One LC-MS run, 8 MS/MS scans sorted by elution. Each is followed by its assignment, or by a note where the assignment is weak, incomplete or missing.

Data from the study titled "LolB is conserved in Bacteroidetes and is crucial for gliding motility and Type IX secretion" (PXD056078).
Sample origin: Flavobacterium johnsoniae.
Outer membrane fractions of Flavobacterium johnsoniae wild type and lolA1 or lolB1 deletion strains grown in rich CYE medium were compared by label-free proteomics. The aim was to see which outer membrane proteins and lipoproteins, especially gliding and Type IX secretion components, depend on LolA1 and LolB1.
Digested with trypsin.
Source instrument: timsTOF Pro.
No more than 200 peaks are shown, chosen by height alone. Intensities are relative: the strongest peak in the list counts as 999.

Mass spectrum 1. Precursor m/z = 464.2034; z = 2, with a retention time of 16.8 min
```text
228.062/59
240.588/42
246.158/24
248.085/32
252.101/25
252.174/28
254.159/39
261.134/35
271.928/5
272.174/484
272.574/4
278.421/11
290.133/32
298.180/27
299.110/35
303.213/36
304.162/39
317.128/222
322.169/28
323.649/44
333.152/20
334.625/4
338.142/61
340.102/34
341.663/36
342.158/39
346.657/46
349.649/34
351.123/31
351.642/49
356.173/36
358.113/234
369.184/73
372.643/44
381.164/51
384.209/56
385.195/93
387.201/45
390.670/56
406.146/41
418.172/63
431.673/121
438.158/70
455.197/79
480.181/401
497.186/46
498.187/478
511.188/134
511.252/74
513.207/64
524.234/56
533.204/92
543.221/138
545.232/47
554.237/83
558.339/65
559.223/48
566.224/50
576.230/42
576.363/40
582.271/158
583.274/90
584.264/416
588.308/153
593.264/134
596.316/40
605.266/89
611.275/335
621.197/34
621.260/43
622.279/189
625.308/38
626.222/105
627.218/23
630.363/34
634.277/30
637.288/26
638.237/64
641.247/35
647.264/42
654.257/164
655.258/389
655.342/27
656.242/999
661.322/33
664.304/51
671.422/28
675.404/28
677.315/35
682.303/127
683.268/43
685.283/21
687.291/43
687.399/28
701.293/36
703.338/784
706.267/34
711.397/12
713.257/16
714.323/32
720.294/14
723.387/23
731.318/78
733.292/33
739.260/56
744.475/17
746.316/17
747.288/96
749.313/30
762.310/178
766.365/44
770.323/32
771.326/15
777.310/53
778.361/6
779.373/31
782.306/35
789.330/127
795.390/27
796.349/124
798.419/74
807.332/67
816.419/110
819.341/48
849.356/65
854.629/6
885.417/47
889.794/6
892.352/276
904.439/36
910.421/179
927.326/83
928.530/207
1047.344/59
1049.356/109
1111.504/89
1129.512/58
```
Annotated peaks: nothing assigned
Candidate: no confident match

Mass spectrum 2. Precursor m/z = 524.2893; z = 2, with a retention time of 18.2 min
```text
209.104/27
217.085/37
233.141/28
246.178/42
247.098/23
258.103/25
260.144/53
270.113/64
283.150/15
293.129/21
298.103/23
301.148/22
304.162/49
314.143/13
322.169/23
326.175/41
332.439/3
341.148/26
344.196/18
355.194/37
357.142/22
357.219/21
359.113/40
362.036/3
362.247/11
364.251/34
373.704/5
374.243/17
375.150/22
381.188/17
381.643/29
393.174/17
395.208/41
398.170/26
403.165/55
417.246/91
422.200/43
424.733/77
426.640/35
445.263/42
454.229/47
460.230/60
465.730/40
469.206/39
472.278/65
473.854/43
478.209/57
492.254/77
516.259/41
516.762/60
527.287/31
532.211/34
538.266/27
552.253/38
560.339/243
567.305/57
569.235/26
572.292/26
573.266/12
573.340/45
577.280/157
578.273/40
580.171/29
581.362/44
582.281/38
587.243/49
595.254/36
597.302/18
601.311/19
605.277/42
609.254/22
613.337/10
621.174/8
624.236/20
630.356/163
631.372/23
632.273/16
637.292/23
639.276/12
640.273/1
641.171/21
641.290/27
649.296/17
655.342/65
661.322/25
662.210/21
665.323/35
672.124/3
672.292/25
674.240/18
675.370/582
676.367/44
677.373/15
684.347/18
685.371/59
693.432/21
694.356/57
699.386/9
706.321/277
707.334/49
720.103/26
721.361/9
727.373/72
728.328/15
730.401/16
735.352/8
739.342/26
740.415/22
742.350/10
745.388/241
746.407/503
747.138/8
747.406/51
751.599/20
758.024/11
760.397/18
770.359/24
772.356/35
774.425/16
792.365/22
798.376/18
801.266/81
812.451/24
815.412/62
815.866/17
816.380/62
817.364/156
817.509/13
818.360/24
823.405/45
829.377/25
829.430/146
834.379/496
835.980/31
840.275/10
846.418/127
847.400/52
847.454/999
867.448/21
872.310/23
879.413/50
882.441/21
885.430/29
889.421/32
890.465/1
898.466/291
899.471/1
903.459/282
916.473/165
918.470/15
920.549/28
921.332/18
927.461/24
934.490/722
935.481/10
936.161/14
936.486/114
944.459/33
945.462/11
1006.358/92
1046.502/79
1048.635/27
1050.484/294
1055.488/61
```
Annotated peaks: 560.339 [y5], 675.370 [y6], 746.407 [y7], 373.704 [y7²⁺], 847.454 [y8], 934.490 [y9], 472.278 [y4-NH3], 916.473 [y9-H2O], 375.150 [STAD internal], 676.367 [y6 M+1], 677.373 [y6 M+2], 747.406 [y7 M+1]
Candidate: ISTADAQTLK - 0.90
Protein: Carboxypeptidase regulatory-like domain-containing protein (SAMN05444388_104406, A0A1M5N398)
Residues: 101-110

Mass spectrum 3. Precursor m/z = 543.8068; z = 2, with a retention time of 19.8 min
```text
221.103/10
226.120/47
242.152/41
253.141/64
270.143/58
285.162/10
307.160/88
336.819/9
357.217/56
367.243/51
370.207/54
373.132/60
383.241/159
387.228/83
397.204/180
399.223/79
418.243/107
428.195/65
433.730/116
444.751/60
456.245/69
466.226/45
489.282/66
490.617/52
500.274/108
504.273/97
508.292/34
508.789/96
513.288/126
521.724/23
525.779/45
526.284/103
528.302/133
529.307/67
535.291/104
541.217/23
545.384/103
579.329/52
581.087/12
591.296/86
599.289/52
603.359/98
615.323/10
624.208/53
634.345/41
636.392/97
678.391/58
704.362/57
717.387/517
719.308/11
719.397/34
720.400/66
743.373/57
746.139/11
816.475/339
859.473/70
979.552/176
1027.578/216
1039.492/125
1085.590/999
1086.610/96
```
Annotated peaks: nothing assigned
Candidate: not identified

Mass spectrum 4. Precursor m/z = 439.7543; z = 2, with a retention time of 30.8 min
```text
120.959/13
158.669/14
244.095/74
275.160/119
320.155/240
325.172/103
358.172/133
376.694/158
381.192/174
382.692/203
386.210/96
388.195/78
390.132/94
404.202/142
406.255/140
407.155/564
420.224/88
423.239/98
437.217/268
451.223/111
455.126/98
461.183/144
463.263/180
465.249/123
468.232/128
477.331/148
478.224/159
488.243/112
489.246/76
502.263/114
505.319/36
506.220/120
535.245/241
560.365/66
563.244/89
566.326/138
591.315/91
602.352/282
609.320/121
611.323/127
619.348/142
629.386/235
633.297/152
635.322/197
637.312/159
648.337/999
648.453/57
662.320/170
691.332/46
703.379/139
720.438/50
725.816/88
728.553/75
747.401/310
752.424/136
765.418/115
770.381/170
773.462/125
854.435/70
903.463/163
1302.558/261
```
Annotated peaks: 637.312 [y5], 765.418 [y6], 648.337 [b5], 747.401 [b6]
Candidate: LKYQDVI - 0.75

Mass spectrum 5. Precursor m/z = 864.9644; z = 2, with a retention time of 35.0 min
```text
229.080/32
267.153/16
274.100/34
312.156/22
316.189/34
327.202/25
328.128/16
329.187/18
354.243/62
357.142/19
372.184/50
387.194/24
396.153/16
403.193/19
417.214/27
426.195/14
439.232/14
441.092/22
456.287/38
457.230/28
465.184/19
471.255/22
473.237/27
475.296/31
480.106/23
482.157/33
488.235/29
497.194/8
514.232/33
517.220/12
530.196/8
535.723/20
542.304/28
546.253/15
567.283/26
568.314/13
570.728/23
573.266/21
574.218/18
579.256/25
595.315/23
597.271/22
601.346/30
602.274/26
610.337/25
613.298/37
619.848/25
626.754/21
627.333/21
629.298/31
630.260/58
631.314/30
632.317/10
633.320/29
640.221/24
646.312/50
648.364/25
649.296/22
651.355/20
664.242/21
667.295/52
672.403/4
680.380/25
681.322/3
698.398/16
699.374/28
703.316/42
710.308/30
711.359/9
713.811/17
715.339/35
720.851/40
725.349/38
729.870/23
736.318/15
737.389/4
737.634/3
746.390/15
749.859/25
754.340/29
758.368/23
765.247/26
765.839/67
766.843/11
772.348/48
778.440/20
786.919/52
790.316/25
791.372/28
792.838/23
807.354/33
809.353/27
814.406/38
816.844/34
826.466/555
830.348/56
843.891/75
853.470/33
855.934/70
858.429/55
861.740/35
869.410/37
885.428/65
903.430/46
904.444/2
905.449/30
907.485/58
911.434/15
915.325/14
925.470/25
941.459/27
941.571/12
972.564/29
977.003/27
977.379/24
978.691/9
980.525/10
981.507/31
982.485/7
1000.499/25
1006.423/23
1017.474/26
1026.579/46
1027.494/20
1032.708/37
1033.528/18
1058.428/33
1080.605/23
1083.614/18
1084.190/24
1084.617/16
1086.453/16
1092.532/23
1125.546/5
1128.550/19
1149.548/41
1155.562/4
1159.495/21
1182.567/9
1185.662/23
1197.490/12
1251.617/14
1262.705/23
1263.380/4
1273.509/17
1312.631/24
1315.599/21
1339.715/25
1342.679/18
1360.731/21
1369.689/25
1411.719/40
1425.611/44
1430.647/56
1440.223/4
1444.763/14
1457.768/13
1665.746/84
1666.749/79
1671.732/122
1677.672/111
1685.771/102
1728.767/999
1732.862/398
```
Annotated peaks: nothing assigned
Candidate: not identified

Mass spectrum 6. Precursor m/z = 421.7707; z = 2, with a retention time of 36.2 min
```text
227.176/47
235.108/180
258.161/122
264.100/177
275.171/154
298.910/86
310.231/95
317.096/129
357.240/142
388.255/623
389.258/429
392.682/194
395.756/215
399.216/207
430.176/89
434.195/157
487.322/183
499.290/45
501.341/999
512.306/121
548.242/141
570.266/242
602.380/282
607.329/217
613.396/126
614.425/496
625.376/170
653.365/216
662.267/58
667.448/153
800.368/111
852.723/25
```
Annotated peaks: 275.171 [y3], 388.255 [y4], 501.341 [y5], 614.425 [y6]
Candidate: DIILIAGK - 0.90
Protein: UDP-N-acetylmuramoyl-L-alanyl-D-glutamate--2,6-diaminopimelate ligase (murE, A0A1M5FUH5)
Residues: 450-457

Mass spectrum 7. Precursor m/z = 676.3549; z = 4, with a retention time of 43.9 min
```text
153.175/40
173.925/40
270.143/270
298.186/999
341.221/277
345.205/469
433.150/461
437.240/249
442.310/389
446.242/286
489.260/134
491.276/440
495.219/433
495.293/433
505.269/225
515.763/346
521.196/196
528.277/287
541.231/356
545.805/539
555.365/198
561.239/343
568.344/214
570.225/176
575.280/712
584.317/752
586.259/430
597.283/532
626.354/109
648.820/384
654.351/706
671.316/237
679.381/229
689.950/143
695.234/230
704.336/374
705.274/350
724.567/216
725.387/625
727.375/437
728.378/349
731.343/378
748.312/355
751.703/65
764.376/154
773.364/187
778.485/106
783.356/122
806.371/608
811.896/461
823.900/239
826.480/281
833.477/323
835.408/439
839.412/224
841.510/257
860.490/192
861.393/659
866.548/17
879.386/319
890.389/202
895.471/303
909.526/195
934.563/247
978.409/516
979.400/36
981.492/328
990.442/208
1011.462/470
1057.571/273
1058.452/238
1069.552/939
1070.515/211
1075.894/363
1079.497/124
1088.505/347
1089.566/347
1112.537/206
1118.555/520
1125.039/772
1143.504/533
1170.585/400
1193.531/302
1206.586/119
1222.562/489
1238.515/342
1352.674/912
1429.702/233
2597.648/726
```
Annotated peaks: 654.351 [y5], 725.387 [y6], 341.221 [b3], 1089.566 [b20²⁺]
Candidate: NILIINGHPNPDSFNFAIAESYKK - 0.60

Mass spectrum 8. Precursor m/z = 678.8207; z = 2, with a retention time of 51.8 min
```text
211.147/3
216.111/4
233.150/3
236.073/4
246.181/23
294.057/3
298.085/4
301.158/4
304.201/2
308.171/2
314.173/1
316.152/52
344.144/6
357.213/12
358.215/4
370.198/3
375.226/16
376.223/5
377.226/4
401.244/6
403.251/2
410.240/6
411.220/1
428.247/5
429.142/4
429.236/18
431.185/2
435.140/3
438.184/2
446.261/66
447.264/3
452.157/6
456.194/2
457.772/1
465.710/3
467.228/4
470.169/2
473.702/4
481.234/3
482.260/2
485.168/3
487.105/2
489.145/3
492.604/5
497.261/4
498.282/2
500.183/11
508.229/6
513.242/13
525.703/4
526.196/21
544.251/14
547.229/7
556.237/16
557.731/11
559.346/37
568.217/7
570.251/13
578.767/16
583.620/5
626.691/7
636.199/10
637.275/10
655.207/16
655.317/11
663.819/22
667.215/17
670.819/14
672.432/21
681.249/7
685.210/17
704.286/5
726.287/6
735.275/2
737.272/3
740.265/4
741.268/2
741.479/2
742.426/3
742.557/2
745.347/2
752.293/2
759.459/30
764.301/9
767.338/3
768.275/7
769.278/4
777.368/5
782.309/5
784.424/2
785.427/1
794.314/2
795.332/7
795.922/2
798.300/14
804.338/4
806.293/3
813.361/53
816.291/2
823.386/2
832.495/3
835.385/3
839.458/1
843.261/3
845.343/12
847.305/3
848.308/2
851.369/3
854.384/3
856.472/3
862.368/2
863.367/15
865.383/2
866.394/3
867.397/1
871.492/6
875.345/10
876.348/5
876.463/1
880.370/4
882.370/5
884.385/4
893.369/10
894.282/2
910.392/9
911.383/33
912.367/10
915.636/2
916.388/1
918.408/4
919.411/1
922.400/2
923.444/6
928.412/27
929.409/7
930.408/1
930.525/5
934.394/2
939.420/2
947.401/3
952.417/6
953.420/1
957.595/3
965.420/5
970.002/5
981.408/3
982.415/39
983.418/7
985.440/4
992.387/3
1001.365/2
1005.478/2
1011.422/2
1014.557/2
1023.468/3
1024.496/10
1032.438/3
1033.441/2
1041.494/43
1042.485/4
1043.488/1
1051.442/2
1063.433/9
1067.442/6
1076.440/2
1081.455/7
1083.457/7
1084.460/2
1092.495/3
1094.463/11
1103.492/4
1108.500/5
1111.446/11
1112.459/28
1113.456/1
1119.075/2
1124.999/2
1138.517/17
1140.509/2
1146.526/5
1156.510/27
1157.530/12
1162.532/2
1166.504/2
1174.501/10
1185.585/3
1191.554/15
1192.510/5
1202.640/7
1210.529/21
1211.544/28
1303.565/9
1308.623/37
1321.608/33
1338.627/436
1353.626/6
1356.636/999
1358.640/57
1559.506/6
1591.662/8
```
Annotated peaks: nothing assigned
Candidate: not identified